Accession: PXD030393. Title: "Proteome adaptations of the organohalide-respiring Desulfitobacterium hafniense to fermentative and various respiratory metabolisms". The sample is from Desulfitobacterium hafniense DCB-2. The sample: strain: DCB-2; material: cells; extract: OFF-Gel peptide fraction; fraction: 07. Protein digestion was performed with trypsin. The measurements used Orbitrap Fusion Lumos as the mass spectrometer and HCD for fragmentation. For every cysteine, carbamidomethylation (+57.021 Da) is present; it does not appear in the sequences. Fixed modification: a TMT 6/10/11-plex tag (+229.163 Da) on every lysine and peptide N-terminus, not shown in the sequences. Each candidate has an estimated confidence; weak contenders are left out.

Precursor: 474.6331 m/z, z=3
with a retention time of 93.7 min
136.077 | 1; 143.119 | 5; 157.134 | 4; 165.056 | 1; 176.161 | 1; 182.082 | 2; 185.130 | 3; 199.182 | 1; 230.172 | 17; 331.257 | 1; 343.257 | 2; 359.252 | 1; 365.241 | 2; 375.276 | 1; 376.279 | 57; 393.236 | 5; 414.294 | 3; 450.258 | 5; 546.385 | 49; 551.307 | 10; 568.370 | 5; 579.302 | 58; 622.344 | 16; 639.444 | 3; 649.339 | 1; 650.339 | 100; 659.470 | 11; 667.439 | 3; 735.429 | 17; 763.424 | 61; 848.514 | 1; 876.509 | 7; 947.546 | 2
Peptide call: YGEALLAVK, probability 0.99
Mods: only the fixed ones
Formula: C61[13C]8H114N12[15N]2O17
Monoisotopic mass: 1420.8695 Da
Mass error: +5.6 ppm
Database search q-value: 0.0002
Source protein: Amino acid carrier protein (Dhaf_4884, B8G0E2)
Location: 109-117
Species: Desulfitobacterium hafniense
Neutral mass: 1420.877 Da
Identified fragments: immonium Y at 136.077; internal-AL-28 at 157.134; internal-AL at 185.130; intact tag at 230.172; y1-17 at 359.252; a1 at 365.241; y1 at 376.279; b1 at 393.236; b2 at 450.258; y3 at 546.385; a3 at 551.307; b3 at 579.302; a4 at 622.344; b4 at 650.339; y4 at 659.470; a5 at 735.429; b5 at 763.424; a6 at 848.514; b6 at 876.509; b7 at 947.546